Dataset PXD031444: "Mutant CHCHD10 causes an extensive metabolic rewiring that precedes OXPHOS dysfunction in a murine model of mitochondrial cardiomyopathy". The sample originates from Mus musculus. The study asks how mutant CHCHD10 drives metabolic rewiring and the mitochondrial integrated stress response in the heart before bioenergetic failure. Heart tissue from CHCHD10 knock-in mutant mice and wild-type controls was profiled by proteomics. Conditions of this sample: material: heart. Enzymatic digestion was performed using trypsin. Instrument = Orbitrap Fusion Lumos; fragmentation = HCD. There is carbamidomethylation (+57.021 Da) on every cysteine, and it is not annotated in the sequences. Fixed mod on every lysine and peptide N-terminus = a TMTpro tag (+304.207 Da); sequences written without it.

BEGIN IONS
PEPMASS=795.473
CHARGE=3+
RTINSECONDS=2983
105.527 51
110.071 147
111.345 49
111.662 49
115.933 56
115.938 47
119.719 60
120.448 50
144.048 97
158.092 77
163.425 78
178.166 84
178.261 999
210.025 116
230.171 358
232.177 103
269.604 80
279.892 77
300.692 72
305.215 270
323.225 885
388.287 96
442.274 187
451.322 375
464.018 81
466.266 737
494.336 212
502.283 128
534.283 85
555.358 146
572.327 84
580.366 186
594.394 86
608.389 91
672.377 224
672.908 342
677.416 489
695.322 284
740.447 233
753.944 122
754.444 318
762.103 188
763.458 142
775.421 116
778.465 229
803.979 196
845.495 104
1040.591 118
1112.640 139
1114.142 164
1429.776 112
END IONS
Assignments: imm H (110.071), whole tag (305.215), b1 (442.274), y1 (451.322), b3++ (494.336), b2 (555.358), y2 (580.366), b5++ (608.389), b6++ (672.908), y3 (677.416), b7++ (754.444), y4 (778.465), b8++ (803.979), b9-H2O++ (845.495), y6 (1040.591)
Suggested sequence: HLKVEEYVTPEK
Confidence: 99%
Next best: none close
Modifications: only the fixed ones
Monoisotopic mass: 2383.3933 Da
Source protein: Lipoyl synthase, mitochondrial (Lias, Q99M04)
Protein positions: 315-326